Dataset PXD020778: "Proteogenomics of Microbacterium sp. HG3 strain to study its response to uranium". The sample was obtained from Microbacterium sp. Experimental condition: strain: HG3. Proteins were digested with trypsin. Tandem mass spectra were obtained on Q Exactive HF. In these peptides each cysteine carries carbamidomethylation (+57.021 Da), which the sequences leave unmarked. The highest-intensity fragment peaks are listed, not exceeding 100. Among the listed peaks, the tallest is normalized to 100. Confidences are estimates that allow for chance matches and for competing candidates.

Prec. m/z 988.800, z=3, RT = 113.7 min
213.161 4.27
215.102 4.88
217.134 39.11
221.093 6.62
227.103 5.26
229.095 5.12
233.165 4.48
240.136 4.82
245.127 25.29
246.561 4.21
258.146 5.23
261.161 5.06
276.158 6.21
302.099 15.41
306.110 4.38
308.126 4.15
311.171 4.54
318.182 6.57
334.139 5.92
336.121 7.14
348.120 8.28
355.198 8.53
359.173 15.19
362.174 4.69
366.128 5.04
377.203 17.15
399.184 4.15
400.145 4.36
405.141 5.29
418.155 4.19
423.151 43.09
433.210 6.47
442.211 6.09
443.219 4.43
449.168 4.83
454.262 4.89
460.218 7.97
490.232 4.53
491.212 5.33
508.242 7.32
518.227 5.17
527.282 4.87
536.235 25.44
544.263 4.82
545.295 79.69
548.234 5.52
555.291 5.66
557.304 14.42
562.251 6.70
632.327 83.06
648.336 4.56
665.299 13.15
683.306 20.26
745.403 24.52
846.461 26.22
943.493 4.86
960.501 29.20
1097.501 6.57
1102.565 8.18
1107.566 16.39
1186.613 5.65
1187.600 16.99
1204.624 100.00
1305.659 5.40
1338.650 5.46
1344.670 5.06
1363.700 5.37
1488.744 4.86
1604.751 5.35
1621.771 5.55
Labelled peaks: VD internal 215.102, PF-CO internal 217.134, YG internal 221.093, LF-CO internal 233.165, PF internal 245.127, y2-H2O 258.146, LF internal 261.161, y2 276.158, DGE internal 302.099, SYG internal 308.126, GLF internal 318.182, GEF internal 334.139, b3-H2O 348.120, PFN internal 359.173, FVD internal 362.174, b3 366.128, y3 377.203, b4-H2O 405.141, b4 423.151, FIDG internal 433.210, DGEF internal 449.168, TPFN internal 460.218, EFVD internal 491.212, a5 508.242, b5-H2O 518.227, y5-H2O 527.282, b5 536.235, y5 545.295, y6 632.327, b6-H2O 665.299, b6 683.306, y7 745.403, y8 846.461, y9 960.501, y10 1107.566, y11-H2O 1186.613, y11-NH3 1187.600, y11 1204.624, y12 1305.659, y13-H2O 1344.670, y15-H2O 1488.744, y16-NH3 1604.751, y16 1621.771
ID: DSYGLFIDGEFVDGSGTPFNTISPATEK
Confidence: very high, 99%
PTMs: none | Monoisotopic mass: 2963.3713 Da | Matched intensity: 83% | Bonds covered: 15 of 27 | Measured neutral mass: 2963.378 Da | Order not shown by the fragments: D1-Y3, I7-V12, D13-G16, P24-A25, E27-K28